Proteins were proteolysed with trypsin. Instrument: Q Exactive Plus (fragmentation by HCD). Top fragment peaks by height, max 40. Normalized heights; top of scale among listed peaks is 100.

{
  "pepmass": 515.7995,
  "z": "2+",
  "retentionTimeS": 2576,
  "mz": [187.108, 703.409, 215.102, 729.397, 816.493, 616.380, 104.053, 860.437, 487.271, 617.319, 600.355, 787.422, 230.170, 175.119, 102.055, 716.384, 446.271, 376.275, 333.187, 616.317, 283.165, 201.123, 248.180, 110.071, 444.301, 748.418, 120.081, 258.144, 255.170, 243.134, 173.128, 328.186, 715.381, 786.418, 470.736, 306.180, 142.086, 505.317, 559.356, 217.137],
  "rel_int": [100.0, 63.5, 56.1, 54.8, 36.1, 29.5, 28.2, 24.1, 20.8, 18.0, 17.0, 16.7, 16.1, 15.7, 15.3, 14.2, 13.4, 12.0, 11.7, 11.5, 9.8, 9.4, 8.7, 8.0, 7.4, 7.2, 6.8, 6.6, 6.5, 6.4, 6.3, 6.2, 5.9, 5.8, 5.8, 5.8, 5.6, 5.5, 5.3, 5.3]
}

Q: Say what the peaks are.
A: {"y1": 175.119, "y3": 333.187, "y4": 446.271, "y5": 559.356, "y6": 616.380, "y7": 703.409, "y8": 816.493, "b2": 215.102, "b3": 328.186, "a2": 187.108, "internal-LS-28": 173.128, "internal-LS": 201.123, "internal-LSG": 258.144}

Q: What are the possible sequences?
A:
- DVLSGLLSAR: 99%

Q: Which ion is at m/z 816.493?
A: m/z 816.493, ion y8, the last 8 residues (LSGLLSAR), charge 1+.

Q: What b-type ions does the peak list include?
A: b2 and b3.